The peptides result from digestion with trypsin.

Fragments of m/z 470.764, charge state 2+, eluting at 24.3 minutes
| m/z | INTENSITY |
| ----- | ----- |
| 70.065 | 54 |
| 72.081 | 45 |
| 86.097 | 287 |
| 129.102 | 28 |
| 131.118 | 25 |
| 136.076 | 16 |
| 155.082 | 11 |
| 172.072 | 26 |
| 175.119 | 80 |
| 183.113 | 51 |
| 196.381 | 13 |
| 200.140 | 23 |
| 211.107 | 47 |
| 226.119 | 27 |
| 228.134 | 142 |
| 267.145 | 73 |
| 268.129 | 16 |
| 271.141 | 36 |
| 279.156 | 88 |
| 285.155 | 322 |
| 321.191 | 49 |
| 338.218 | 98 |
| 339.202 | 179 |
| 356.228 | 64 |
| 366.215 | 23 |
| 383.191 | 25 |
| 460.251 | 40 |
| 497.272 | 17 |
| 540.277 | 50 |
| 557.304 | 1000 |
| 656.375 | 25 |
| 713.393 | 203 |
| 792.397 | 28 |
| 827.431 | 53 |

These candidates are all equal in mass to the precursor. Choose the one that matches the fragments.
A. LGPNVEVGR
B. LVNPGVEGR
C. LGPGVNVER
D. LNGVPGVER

Option: D; peptide: LNGVPGVER. Ion matches (b and y): 3 for A, 3 for B, 2 for C and 9 for D.

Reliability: 99%
Explained peaks:
| m/z | ion |
|---|---|
| 70.07 | imm. P |
| 72.08 | imm. V |
| 86.10 | imm. L/I |
| 155.08 | int. PG |
| 172.07 | int. NG |
| 175.12 | y1 |
| 200.14 | a2 |
| 211.11 | b2-NH3 |
| 228.13 | b2 |
| 267.15 | b3-H2O |
| 268.13 | b3-NH3 |
| 271.14 | int. NGV |
| 279.16 | y5(2+) |
| 285.16 | b3 |
| 366.22 | b4-H2O |
| 383.19 | int. PGVE |
| 460.25 | y4 |
| 540.28 | y5-NH3 |
| 557.30 | y5 |
| 656.38 | y6 |
| 713.39 | y7 |
| 827.43 | y8 |